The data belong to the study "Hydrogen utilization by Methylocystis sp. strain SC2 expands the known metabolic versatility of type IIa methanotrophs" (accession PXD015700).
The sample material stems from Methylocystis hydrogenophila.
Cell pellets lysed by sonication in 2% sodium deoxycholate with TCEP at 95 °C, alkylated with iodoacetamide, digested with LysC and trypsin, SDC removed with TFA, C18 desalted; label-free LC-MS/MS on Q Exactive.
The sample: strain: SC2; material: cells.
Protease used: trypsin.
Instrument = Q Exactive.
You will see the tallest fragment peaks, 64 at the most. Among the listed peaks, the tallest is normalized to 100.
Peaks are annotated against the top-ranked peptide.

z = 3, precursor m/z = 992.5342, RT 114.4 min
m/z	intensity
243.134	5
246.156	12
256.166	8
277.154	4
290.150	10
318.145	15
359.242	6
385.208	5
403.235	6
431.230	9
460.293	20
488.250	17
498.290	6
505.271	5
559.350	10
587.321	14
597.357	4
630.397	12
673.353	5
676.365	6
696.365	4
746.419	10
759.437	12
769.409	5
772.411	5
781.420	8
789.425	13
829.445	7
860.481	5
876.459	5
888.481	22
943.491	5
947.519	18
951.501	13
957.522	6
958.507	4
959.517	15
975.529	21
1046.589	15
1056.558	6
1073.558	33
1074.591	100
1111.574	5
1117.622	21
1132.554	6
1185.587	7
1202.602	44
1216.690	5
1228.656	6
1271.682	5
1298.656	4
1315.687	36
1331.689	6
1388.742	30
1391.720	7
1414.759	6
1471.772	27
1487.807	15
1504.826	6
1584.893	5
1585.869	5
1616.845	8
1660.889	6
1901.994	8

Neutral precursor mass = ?
2974.581 Da; that is (m/z − 1.00728) times 3.

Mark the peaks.
m/z 246.156: y2 +AR
m/z 359.242: y3 +I
m/z 460.293: y4 +T
m/z 559.350: y5 +V
m/z 630.397: y6 +A
m/z 759.437: y7 +E
m/z 888.481: y8 +E
m/z 959.517: y9 +A
m/z 1073.558: y10 +N
m/z 1202.602: y11 +E
m/z 1315.687: y12 +I
m/z 1414.759: y13 +V
m/z 1471.772: y14 +G
m/z 1901.994: y18
m/z 951.501: y18^2
m/z 1271.682: y25^2
m/z 505.271: b5
m/z 789.425: b8 +ANV
m/z 876.459: b9 +S
m/z 975.529: b10 +V
m/z 1074.591: b11 +V
m/z 1228.656: b13 +PG
m/z 1391.720: b14 +Y
m/z 696.365: b14^2
m/z 1504.826: b15 +L
m/z 781.420: b16^2 +G
m/z 1660.889: b17 +V
m/z 1185.587: y11-NH3
m/z 1298.656: y12-NH3
m/z 488.250: b5-NH3
m/z 772.411: b8-NH3
m/z 957.522: b10-H2O
m/z 958.507: b10-NH3
m/z 1487.807: b15-NH3
m/z 243.134: int IE
m/z 277.154: int YL
m/z 318.145: int PGY
m/z 431.230: int PGYL
m/z 587.321: int PGYLGV

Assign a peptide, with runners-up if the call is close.
KFASAANVSVVPGYLGVIENAEEAVTIAR
Match confidence: very strong